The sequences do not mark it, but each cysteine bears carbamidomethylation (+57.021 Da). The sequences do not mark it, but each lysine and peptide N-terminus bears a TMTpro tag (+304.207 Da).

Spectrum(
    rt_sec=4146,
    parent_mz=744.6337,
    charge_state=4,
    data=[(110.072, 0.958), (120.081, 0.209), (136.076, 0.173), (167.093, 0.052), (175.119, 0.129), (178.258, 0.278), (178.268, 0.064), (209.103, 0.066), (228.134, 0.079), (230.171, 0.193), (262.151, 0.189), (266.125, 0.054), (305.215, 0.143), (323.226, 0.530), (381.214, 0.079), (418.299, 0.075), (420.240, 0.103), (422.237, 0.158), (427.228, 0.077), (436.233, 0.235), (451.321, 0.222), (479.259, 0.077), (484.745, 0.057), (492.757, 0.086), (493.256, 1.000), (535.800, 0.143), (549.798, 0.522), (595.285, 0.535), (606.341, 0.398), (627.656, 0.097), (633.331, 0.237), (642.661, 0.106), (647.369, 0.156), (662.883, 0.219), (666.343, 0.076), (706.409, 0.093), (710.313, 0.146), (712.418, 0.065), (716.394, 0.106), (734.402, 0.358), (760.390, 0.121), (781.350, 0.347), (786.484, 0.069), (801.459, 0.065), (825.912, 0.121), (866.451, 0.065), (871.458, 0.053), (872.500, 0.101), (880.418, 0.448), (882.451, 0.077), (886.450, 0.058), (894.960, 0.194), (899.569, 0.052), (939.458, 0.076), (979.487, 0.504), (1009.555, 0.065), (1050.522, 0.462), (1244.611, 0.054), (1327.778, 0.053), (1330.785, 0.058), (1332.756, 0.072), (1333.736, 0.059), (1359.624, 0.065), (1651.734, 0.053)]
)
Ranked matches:
1) DLNSHNILLYEDGHAVVADFGESR: highly likely
Mods: only the fixed ones
Calculated monoisotopic mass: 2974.4746 Da
Precursor error: +10.5 ppm
Backbone bonds with an ion: 19 of 23
Protein match: Serine/threonine-protein kinase TNNI3K (Tnni3k, Q5GIG6)
Organism: Mus musculus
Explained peaks:
175.12 → y1
262.15 → y2
595.29 → y5
710.31 → y6
781.35 → y7
880.42 → y8
979.49 → y9
1050.52 → y10
1244.61 → y12
1359.62 → y13
1651.73 → y15
939.46 → y17^2
420.24 → b1
647.37 → b3
734.40 → b4
871.46 → b5
436.23 → b5^2
493.26 → b6^2
549.80 → b7^2
606.34 → b8^2
662.88 → b9^2
866.45 → b12^2
894.96 → b13^2
642.66 → b14^3
666.34 → b15^3
716.39 → b4-H2O
427.23 → b5-H2O^2
484.75 → b6-NH3^2
886.45 → b13-NH3^2
706.41 → a4
209.10 → internal HA
228.13 → internal LN
266.13 → internal GHA
110.07 → imm. H
120.08 → imm. F
136.08 → imm. Y
305.22 → tag ion

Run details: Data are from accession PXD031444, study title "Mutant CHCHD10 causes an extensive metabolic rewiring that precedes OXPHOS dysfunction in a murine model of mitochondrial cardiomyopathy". Organism(s): Mus musculus. Recorded for this sample: material: heart. Digest: trypsin. Instrument: Orbitrap Fusion Lumos, HCD.